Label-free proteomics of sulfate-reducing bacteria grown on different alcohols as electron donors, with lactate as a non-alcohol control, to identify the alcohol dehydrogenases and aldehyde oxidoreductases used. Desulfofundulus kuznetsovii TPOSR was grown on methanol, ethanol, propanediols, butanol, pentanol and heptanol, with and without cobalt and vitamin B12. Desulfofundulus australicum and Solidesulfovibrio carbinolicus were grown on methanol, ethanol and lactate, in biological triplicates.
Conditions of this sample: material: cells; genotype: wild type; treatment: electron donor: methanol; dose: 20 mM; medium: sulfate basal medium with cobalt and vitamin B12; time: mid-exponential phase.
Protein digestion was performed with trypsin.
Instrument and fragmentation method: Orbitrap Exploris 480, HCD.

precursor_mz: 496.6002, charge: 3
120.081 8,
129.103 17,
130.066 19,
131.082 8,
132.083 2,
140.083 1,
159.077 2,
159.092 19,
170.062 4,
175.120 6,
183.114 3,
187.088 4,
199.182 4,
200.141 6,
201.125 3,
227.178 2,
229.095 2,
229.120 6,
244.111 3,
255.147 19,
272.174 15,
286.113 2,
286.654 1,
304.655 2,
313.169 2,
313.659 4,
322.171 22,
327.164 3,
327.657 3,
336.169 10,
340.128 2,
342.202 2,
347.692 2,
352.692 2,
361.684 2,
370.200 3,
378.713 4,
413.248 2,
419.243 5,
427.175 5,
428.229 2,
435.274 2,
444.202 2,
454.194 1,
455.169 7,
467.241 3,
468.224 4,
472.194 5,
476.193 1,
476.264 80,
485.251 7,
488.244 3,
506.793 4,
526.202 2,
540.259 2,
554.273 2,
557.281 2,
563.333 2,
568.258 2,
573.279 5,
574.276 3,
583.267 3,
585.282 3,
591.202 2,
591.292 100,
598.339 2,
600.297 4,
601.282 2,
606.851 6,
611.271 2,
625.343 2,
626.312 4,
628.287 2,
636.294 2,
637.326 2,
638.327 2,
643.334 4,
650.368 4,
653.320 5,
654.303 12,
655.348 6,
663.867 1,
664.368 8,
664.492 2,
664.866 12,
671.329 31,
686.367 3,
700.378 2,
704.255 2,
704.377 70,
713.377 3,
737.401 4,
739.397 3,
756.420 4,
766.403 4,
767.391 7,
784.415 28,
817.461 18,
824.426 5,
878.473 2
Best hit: AKGGNGWLLDGFPR (very high)
Modifications: none
Bond coverage: 10 of 13
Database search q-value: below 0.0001
From protein: Adenylate kinase (adk, A0A4P6I2T3)
Stretches of unproven order: A1-K2, G3-N5
Peak assignments: F immonium at 120.081; W immonium at 159.092; y1 at 175.120; b2-NH3 at 183.114; int(LL-CO) at 199.182; b2 at 200.141; int(LD-CO) at 201.125; int(LL) at 227.178; int(GGN) at 229.095; int(LD) at 229.120; int(GW) at 244.111; y2-NH3 at 255.147; y2 at 272.174; b7-H2O^2 at 327.164; b7-NH3^2 at 327.657; b7^2 at 336.169; int(LLD) at 342.202; y6^2 at 352.692; y3 at 419.243; b5 at 428.229; b6-H2O at 467.241; b6-NH3 at 468.224; y4 at 476.264; b6 at 485.251; y5-H2O at 573.279; y5 at 591.292; b12-NH3^2 at 600.297; a7 at 643.334; b7-H2O at 653.320; b7-NH3 at 654.303; b7 at 671.329; y6-H2O at 686.367; y6 at 704.377; a8 at 756.420; b8-H2O at 766.403; b8-NH3 at 767.391; b8 at 784.415; y7 at 817.461